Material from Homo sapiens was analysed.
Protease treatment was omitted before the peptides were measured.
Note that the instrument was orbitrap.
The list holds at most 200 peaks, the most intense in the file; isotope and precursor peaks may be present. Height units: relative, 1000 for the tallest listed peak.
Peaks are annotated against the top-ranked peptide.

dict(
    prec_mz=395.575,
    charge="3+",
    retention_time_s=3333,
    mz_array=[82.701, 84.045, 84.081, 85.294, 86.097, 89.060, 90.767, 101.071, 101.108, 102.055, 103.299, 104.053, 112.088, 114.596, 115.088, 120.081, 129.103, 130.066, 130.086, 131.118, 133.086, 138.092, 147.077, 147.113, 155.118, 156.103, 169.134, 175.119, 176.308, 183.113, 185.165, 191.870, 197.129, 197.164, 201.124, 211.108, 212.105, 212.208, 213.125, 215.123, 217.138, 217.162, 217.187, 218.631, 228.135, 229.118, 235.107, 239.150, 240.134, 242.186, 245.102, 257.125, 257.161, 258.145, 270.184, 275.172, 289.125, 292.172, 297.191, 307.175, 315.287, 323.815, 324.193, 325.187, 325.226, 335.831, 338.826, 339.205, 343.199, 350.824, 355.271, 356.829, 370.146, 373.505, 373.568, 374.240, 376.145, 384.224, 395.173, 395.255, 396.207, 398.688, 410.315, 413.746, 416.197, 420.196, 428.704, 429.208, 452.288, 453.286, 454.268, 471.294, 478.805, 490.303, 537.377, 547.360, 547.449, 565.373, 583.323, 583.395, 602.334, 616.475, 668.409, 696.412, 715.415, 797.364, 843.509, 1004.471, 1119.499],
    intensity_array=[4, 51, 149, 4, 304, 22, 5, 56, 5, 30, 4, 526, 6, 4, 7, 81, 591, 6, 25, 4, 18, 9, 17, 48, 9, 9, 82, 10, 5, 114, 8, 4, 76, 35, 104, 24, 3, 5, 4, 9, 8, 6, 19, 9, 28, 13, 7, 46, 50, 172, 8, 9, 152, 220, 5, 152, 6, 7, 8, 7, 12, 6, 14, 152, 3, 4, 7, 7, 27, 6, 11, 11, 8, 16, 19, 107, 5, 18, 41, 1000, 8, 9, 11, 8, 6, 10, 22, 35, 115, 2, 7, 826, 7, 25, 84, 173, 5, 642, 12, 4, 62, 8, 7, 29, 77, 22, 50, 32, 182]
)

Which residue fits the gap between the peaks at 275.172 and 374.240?
The gap comes to 99.068. The residue that fits is valine (V), residue mass 99.068.

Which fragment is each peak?
y1 +K (147.113) | y2 +Q (275.172) | y2++ (138.092) | y3 +V (374.240) | y4 +P (471.294) | y5 +M (602.334) | y6 +I (715.415) | y7 +K (843.509) | y8++ +L (478.805) | b2 +EV (229.118) | y1-H2O (129.103) | y1-NH3 (130.086) | y2-H2O (257.161) | y2-NH3 (258.145) | y4-NH3 (454.268) | y7-NH3++ (413.746) | b2-H2O (211.108) | b3-H2O (324.193) | b4-H2O (452.288) | b5-H2O (565.373) | b6-H2O (696.412) | a1 (102.055) | a2 (201.124) | int PV-CO (169.134) | int PV (197.129) | int VQ (228.135) | int LK (242.186) | int PVQ (325.187) | int LKI (355.271) | imm. E-H2O (84.045) | imm. K-NH3 (84.081) | imm. L/I (86.097) | imm. Q (101.071) | imm. K (101.108) | imm. M (104.053)

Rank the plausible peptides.
EVLKIMPVQK (confident)

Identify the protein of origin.
Small ribosomal subunit protein uS5 (RPS2, P15880), residues 105 to 114.